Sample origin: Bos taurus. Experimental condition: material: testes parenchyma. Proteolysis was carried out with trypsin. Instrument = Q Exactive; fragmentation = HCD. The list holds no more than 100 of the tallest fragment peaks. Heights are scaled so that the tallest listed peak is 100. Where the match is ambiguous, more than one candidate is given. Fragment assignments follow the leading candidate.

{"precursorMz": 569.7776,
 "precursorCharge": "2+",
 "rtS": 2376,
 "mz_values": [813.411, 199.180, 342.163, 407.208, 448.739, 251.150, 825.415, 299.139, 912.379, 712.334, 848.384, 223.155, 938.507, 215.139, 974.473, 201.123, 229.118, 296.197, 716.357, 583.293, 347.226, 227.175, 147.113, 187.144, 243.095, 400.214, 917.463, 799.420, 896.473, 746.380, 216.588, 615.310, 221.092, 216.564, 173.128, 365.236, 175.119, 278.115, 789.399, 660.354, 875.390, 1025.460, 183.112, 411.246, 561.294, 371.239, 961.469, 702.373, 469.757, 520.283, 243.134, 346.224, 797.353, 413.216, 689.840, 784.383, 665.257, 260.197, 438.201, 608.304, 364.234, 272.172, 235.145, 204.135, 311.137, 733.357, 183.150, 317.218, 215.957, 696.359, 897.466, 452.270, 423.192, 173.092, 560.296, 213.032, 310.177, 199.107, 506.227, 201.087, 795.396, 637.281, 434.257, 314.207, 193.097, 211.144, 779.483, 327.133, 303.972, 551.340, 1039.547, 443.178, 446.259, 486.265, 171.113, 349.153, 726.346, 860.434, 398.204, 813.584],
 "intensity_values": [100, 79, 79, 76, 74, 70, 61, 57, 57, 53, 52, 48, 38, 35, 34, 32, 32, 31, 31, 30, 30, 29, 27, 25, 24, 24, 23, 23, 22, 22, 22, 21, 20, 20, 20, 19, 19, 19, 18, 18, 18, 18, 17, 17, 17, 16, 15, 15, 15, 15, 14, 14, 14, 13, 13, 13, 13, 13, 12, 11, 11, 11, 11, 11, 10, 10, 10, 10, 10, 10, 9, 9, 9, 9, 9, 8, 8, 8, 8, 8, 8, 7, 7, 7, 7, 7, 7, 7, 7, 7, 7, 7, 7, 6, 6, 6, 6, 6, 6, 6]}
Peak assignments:
147.113	y1 +K
204.135	y2 +G
317.218	y3 +L
446.259	y4 +E
561.294	y5 +D
660.354	y6 +V
789.399	y7 +E
860.434	y8 +A
917.463	y9 +G
974.473	y10 +G
221.092	b2 +YG
278.115	b3 +G
349.153	b4 +A
193.097	a2
Candidate sequences: {"YGGAEVDELGK as its M+1 isotope": "90%", "ILDNLM(ox)EM(ox)K": "5%"}
Molecular formula: C49H76N12O19 | Monoisotopic mass: 1136.5350 Da
Apparently also in the isolation window: YYPTEDVPR (2+, m/z 570.27): y1 175.119, y2 272.172, b2 327.133, y3 371.239, y4 486.265, y5 615.310, y6 716.357, y7 813.411